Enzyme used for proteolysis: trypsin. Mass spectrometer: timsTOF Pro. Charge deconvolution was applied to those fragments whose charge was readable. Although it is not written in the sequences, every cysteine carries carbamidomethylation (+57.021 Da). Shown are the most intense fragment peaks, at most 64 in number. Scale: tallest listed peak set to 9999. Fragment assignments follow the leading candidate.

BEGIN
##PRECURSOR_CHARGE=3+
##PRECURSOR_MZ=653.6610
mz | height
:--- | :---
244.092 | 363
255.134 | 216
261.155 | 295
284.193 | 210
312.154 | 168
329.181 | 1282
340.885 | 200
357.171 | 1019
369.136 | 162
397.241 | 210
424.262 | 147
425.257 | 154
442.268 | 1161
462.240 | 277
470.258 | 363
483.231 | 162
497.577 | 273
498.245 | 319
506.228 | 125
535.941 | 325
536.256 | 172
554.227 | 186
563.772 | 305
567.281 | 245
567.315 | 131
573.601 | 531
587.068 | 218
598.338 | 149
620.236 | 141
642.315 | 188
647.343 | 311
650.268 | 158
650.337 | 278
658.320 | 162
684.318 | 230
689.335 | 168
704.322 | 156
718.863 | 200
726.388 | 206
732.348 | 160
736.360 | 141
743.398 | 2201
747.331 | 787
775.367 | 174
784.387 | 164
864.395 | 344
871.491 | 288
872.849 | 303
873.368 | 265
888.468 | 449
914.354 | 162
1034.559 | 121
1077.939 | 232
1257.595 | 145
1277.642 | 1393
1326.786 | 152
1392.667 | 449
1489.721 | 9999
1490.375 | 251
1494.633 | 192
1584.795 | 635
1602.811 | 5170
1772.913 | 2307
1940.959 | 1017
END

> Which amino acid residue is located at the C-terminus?
That is lysine (K).

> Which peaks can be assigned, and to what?
b3 = 244.092 | a5 = 442.268 | b5 = 470.258 | b6 = 567.315 | y14-H2O 2+ = 736.360 | y7 = 743.398 | y8 = 871.491 | y9 = 1034.559 | y12 = 1277.642 | y13 = 1392.667 | y14 = 1489.721 | y15-H2O = 1584.795 | y15 = 1602.811 | y17 = 1772.913

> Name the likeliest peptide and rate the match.
GEGILPDGGEYKPPSDSLK [firm]